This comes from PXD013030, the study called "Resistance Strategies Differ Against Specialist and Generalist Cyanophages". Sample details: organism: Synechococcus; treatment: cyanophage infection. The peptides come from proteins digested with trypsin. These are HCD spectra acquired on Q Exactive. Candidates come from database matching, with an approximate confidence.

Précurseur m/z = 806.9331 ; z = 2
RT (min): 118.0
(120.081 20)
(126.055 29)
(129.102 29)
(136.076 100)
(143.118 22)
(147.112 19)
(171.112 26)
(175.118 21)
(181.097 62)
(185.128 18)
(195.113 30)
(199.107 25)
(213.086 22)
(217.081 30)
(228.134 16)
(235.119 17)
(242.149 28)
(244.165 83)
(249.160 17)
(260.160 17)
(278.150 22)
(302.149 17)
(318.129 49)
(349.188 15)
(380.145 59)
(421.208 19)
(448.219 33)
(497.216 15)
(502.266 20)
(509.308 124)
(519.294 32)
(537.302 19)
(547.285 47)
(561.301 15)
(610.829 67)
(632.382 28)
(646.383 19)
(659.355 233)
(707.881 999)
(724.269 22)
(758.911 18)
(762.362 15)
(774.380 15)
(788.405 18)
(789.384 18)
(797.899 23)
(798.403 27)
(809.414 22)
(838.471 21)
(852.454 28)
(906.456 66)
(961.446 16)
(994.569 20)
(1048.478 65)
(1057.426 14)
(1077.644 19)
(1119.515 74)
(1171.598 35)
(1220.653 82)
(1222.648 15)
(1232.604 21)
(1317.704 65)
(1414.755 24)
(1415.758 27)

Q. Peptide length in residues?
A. The peptide is 16 residues long.

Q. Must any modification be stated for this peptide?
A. None to report.

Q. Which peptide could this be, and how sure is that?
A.
* PTPPPEGVSLEPPAPK | very strong

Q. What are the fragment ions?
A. 129.102 is y1-H2O | 147.112 is y1 | 171.112 is a2 | 181.097 is b2-H2O | 195.113 is internal PP | 199.107 is b2 | 244.165 is y2 | 278.150 is b3-H2O | 421.208 is internal PPPE | 509.308 is y5 | 610.829 is y12 2+ | 659.355 is y13 2+ | 707.881 is y14 2+ | 838.471 is y8 | 1220.653 is y12 | 1317.704 is y13 | 1414.755 is y14 | 1415.758 is y14 13C

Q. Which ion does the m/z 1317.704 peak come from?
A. The identity of the m/z 1317.704 peak is y13: the last 13 residues (PPEGVSLEPPAPK), charge 1+.

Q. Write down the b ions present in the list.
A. b2.